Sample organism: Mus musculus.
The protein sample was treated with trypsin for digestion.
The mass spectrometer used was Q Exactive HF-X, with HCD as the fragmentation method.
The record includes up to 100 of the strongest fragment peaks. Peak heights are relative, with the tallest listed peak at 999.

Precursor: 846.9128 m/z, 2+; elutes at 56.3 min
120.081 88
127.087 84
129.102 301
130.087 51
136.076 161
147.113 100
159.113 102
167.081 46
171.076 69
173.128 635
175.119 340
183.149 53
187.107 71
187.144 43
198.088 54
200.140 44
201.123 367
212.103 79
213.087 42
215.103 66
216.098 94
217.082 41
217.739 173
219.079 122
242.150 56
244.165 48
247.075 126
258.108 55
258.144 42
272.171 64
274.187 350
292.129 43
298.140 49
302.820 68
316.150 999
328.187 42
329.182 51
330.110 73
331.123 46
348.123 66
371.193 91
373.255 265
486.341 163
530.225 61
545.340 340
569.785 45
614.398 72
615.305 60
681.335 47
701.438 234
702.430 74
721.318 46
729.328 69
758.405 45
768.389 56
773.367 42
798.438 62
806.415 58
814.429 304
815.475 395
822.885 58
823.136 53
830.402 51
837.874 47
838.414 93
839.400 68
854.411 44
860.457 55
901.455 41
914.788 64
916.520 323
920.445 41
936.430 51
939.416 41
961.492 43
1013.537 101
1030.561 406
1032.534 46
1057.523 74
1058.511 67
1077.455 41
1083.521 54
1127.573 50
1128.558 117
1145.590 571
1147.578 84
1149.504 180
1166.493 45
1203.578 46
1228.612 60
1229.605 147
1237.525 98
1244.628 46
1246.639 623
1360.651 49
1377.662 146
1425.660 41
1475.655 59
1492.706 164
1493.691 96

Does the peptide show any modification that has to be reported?
Negative.

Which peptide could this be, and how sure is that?
SLDMTDNTNSQLVVR
ID confidence: 0.99

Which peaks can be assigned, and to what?
a2 = 173.128, y1 = 175.119, int NT-H2O = 198.088, b2 = 201.123, int NT = 216.098, int TD = 217.082, int DM-CO = 219.079, int QL = 242.150, int DM = 247.075, y2 = 274.187, b3-H2O = 298.140, b3 = 316.150, int SQL = 329.182, int DMT-H2O = 330.110, int TDN = 331.123, int DMT = 348.123, y3 = 373.255, y4 = 486.341, b5-H2O = 530.225, y5 = 614.398, y11-NH3(2+) = 615.305, y7-NH3 = 798.438, y7 = 815.475, y8 = 916.520, y9-NH3 = 1013.537, y9 = 1030.561, y10-H2O = 1127.573, y10-NH3 = 1128.558, y10 = 1145.590, y11-NH3 = 1229.605, y11 = 1246.639, y12-NH3 = 1360.651, y13 = 1492.706